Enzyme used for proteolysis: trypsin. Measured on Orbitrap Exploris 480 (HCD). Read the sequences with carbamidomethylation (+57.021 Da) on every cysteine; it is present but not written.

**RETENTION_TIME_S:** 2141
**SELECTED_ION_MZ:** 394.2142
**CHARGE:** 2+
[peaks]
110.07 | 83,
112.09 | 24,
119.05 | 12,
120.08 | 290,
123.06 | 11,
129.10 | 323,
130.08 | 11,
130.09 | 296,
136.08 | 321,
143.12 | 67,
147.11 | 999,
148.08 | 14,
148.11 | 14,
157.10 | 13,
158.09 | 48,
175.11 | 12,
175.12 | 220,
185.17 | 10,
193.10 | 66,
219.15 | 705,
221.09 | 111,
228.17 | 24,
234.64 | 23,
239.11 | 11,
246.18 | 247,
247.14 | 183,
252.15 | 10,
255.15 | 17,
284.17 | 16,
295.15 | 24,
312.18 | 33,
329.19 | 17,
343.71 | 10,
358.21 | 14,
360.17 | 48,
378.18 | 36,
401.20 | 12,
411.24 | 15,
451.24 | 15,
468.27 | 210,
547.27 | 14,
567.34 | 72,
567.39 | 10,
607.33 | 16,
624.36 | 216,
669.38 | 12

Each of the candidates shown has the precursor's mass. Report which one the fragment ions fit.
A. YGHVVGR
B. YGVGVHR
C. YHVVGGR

YGVGVHR, option B.

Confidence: 0.99
Marked peaks:
110.07: imm(H)
112.09: imm(R-NH3)
136.08: imm(Y)
158.09: y1-NH3
175.12: y1
193.10: a2
221.09: b2
234.64: y4++
284.17: y5++
295.15: y2-NH3
312.18: y2
411.24: y3
451.24: y4-NH3
468.27: y4
567.34: y5
607.33: y6-NH3
624.36: y6